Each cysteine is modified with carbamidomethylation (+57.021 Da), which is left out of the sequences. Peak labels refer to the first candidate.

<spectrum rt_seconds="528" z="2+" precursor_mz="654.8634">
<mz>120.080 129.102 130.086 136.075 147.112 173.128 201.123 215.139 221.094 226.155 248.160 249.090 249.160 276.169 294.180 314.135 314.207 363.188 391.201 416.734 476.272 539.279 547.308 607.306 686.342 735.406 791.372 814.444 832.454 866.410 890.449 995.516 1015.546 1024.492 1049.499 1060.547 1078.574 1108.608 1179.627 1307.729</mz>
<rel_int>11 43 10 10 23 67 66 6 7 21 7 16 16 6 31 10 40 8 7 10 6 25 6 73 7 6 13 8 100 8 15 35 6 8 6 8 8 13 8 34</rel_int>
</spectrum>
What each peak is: y7 = 832.454, y5 = 607.306, a2 = 173.128, b2 = 201.123, y1-H2O = 129.102, b3 = 314.207, y8 = 995.516, y2 = 294.180, internal-PKPTD = 539.279, y1 = 147.112, internal-PK = 226.155, y9 = 1108.608, Imm-F = 120.080, y7++ = 416.734, Imm-Y = 136.075, y1-NH3 = 130.086, internal-PTD = 314.135, y7-H2O = 814.444, y3-H2O = 391.201, b9 = 1015.546, y6 = 735.406, y2-H2O = 276.169
Possible peptides:
1. SILYPKPTDFK [99%]
PTMs: none
Elemental formula: C63H97N13O17
Calculated mass: 1307.7125 Da

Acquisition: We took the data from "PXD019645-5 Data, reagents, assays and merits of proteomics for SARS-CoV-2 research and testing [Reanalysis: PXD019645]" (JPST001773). The digestion used trypsin. Note that the instrument was Orbitrap Fusion Lumos.